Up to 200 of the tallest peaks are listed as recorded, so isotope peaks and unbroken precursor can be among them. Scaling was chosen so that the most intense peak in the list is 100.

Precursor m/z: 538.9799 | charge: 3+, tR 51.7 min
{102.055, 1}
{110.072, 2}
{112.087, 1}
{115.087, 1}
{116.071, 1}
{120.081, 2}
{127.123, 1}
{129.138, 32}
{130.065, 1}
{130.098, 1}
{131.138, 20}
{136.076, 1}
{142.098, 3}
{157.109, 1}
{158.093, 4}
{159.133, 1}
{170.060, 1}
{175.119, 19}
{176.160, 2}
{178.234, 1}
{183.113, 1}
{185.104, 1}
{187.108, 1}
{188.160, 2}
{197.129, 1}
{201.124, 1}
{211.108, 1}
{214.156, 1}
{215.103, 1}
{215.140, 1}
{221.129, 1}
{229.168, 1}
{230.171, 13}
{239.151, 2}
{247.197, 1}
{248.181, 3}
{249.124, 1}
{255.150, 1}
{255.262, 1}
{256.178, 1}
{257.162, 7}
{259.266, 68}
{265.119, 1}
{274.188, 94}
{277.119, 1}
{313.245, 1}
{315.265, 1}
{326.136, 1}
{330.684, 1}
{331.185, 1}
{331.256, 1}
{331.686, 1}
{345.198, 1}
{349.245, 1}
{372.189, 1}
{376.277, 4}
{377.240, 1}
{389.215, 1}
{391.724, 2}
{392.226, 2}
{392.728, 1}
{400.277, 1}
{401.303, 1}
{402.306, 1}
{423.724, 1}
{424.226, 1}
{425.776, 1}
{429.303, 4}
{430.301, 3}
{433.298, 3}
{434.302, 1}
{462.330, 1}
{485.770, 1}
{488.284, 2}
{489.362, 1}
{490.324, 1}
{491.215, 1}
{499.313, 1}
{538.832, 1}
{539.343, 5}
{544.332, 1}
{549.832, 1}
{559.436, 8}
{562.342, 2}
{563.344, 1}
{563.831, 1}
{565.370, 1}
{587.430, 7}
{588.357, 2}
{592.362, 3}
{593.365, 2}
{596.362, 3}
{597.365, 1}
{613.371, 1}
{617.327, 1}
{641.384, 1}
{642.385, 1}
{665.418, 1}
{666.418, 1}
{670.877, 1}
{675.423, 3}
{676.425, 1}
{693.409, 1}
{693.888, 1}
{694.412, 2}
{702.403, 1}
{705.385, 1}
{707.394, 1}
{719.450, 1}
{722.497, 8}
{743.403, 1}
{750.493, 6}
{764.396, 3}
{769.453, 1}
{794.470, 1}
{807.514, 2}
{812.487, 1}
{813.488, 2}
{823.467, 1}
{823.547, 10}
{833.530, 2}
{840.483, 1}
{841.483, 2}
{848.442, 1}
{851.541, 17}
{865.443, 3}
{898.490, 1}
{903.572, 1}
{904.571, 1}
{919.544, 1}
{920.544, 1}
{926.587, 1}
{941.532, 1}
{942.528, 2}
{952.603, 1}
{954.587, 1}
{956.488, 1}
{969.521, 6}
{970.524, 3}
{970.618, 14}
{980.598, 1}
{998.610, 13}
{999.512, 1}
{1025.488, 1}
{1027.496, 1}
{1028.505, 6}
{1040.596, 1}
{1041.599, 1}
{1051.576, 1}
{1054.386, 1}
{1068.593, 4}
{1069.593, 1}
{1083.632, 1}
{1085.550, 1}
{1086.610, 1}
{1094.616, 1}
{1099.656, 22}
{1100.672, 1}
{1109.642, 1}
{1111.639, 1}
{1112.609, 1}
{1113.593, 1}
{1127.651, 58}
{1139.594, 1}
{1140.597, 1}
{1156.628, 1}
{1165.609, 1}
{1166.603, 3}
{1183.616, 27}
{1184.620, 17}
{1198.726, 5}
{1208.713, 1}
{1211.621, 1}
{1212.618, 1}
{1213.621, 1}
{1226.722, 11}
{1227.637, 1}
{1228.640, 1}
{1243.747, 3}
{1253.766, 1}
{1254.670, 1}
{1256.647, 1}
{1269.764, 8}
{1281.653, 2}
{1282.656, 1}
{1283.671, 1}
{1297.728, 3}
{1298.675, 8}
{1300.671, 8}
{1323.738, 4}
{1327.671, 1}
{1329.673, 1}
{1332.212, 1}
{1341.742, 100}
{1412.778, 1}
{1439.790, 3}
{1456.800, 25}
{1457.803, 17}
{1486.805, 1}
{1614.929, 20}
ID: (tmt)-K(tmt)YTFEVDVR
Probability correct: 99%
Theoretical neutral mass: 1613.9183 Da
Mass error: -0.3 ppm
Organism: Bacillus subtilis
Neutral mass: 1613.918 Da
Annotation: 175.12 [y1]; 274.19 [y2]; 389.22 [y3]; 488.28 [y4]; 617.33 [y5]; 764.40 [y6]; 865.44 [y7]; 1028.51 [y8]; 587.43 [b1]; 750.49 [b2]; 851.54 [b3]; 998.61 [b4]; 1127.65 [b5]; 1226.72 [b6]; 1341.74 [b7]; 157.11 [y1-H2O]; 158.09 [y1-NH3]; 256.18 [y2-H2O]; 257.16 [y2-NH3]; 372.19 [y3-NH3]; 833.53 [b3-H2O]; 980.60 [b4-H2O]; 1109.64 [b5-H2O]; 1208.71 [b6-H2O]; 1323.74 [b7-H2O]; 559.44 [a1]; 722.50 [a2]; 823.55 [a3]; 970.62 [a4]; 1099.66 [a5]; 1198.73 [a6]; 1614.93 [p]; 187.11 [internal VD-CO]; 215.10 [internal VD]; 221.13 [internal TF-CO]; 249.12 [internal TF]; 265.12 [internal YT]; 277.12 [internal FE]; 491.22 [internal FEVD]; 102.06 [E immonium]; 112.09 [R-NH3 immonium]; 120.08 [F immonium]; 136.08 [Y immonium]; 230.17 [tag ion]; 127.12 [reporter]; 129.14 [reporter]; 131.14 [reporter]

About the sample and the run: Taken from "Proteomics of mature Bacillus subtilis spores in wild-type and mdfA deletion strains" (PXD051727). The sample under study is from Bacillus subtilis PY79. Conditions of this sample: strain: PY79; material: mature spores; extract: high pH reversed-phase peptide fraction; fraction: 5. Enzyme: trypsin. Instrument for these spectra: Orbitrap Fusion.